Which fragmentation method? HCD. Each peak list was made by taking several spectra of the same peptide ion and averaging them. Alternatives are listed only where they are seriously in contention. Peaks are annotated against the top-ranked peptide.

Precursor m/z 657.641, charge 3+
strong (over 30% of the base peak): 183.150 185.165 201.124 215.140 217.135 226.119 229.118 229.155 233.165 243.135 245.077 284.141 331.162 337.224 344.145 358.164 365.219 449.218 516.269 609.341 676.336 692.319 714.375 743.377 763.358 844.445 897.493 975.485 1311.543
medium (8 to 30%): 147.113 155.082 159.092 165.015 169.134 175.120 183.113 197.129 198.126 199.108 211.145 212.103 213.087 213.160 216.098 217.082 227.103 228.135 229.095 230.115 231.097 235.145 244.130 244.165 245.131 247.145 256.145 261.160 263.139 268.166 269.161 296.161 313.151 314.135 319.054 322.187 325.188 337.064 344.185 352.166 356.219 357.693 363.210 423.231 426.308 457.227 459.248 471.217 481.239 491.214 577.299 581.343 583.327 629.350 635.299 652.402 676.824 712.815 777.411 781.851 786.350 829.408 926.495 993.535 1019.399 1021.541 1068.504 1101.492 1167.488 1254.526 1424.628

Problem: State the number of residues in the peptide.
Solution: It has 17 residues.

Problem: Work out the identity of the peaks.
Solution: y1 at 175.120, y2 at 322.187, y3 at 459.248, y4 at 516.269, y5 at 629.350, y7 at 844.445, y8 at 975.485, y11 at 1254.526, b2 at 229.118, b3 at 358.164, b4 at 457.227, a2 at 201.124

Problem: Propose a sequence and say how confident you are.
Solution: IDEVFIGSC[Dioxidation]MTNIGHFR, 0.95